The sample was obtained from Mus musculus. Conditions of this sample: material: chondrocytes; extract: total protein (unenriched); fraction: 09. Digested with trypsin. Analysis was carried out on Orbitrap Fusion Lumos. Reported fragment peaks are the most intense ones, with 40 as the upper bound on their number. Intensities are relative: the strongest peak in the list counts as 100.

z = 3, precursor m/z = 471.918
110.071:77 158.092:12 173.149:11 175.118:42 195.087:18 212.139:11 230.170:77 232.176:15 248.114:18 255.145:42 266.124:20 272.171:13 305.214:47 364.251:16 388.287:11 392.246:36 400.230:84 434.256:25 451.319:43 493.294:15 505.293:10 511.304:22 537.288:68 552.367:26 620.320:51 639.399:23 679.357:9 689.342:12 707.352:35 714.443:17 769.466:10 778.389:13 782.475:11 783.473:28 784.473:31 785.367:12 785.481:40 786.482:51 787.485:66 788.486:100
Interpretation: [+304.2071]-EADSAVHGAPR
P(correct): 0.99
Calculated mass: 1412.7333 Da
Matched peaks: y(1) (175.118), y(2) (272.171), y(4) (400.230), y(5) (537.288), b(1) (434.256), b(2) (505.293), b(3) (620.320), b(4) (707.352), b(5) (778.389), y(1)-17 (158.092), y(2)-17 (255.145), b(4)-18 (689.342), a(4) (679.357), internal HGA (266.124), imm H (110.071), cleaved tag (305.214)